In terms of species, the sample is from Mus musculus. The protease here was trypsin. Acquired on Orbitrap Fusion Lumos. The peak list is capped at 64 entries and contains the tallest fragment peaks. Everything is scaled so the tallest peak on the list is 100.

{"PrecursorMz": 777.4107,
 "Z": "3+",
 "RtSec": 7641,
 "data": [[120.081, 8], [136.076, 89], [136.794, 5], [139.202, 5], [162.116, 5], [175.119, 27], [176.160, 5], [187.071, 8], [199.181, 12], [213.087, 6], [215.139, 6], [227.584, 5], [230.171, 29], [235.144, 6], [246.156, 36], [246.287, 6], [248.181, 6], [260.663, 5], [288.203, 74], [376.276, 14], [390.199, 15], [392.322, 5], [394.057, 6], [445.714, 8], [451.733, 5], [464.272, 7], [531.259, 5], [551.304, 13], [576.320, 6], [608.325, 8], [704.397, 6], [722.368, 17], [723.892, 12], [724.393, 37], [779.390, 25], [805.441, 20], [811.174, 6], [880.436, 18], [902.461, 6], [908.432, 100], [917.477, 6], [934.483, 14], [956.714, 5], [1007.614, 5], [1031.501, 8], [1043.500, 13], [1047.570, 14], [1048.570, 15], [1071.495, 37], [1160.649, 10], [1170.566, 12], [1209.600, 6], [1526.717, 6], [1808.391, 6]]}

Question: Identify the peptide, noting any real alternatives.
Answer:
* (+229.16)-SFSGNGEYVLLETTLSDLR [99%]

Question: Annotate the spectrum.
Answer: 120.081 -> imm F | 136.076 -> imm Y | 175.119 -> y1+ | 187.071 -> GE internal | 215.139 -> TL internal | 230.171 -> intact tag | 288.203 -> y2+ | 464.272 -> b2+ | 551.304 -> b3+ | 608.325 -> b4+ | 704.397 -> y6+ | 722.368 -> b5+ | 779.390 -> b6+ | 805.441 -> y7+ | 880.436 -> a7+ | 908.432 -> b7+ | 934.483 -> y8+ | 1043.500 -> a8+ | 1047.570 -> y9+ | 1048.570 -> y9+ M+1 | 1071.495 -> b8+ | 1160.649 -> y10+ | 1170.566 -> b9+

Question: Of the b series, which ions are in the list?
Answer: b2, b3, b4, b5, b6, b7, b8 and b9.

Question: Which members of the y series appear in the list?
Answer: y1, y2, y6, y7, y8, y9 and y10.

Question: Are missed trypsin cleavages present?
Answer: No.

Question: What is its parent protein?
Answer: Sushi domain-containing protein 2 (Susd2, Q9DBX3), residues 461 to 479.